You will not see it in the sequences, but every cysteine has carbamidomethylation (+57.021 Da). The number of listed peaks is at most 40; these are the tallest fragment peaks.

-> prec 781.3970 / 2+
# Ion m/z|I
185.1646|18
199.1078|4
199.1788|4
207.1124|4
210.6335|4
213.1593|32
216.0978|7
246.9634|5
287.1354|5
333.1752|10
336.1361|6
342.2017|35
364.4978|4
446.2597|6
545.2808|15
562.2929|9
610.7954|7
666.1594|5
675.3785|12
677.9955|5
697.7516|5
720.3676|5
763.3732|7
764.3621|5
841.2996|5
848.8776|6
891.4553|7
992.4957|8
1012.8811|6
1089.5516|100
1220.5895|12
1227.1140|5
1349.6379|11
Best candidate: VLEMPTTDLGASATR, 99%
Mods: none
Molecular formula: C65H112N18O24S
Monoisotopic mass: 1560.7818 Da
Bonds covered: 7 of 14
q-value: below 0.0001
Protein match: serine--tRNA ligase (CTHT_0007410, G0RYP4)
Position in protein: 422-436
Residues whose order the peaks leave open: V1-L2, T7-D8, G10-R15
Assignments:
y11	1089.5516
b3	342.2017
b2	213.1593
a2	185.1646
y11^2	545.2808
y7	675.3785
y12	1220.5895
y13	1349.6379
y6	562.2929
y10	992.4957
internal GAS	216.0978
y9	891.4553
y12^2	610.7954
internal GASA	287.1354
internal PT	199.1078

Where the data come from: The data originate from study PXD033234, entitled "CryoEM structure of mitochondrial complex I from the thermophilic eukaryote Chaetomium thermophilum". Taxon: Thermochaetoides thermophila. Experimental condition: material: purified mitochondrial complex I. Digest: trypsin. Fragmentation by HCD; spectra measured on Orbitrap Fusion Lumos.